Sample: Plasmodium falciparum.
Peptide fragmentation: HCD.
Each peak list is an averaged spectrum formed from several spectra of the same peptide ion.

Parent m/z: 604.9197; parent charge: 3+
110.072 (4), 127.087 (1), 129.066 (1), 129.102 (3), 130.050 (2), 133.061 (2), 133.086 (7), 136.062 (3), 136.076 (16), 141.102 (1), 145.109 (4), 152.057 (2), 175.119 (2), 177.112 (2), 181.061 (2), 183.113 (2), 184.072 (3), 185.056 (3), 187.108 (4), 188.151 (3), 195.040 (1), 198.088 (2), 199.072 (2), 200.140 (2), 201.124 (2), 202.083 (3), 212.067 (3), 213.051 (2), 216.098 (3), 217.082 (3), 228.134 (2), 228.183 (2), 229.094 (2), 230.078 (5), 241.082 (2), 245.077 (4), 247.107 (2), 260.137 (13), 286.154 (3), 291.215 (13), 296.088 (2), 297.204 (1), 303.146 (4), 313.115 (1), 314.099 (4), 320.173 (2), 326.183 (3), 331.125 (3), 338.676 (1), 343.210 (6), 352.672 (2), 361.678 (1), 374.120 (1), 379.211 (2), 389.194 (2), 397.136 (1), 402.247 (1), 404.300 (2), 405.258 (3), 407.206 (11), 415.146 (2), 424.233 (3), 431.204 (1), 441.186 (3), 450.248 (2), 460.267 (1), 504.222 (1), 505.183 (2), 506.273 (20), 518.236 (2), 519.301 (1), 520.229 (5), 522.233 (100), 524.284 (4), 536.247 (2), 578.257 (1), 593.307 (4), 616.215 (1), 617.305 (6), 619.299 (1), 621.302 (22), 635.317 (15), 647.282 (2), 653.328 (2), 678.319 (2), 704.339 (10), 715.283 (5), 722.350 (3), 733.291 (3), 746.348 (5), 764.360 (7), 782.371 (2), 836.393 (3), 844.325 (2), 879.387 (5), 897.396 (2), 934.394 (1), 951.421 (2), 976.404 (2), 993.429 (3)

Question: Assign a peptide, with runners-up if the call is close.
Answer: (+144.10)-DFDVTNDEEYRS(+79.97)V, 99%

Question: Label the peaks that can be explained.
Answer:
ion	m/z
b3	522.233
b4	621.302
y4-98	506.273
imm. Y	136.076
y5-98	635.317
b1	260.137
b2	407.206
b5-18	704.339
y6-98	764.360
y3-98	343.210
y5-18	715.283
internal-ND	230.078
y7-98	879.387
tag ion	145.109
a4	593.307
y2-98	187.108
internal-DE	245.077
internal-TN	216.098
internal-DE-28	217.082
internal-ND-28	202.083
internal-TND	331.125
y3	441.186
b5	722.350
y8-98	993.429
y5	733.291
b6	836.393
b7	951.421
a2	379.211
y6-18	844.325
internal-TN-18	198.088
internal-YR	320.173
b2-18	389.194
internal-VT-18	183.113
internal-VT	201.124
b7-17	934.394
internal-EYRS(+79.97)	616.215
b3-18	504.222
internal-EEYR	578.257
internal-DEE	374.120
internal-TND-18	313.115

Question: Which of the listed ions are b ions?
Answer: b1, b2, b3, b4, b5, b6 and b7.

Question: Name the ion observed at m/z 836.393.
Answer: The ion b6 accounts for m/z 836.393: the first 6 residues (DFDVTN), charge 1+.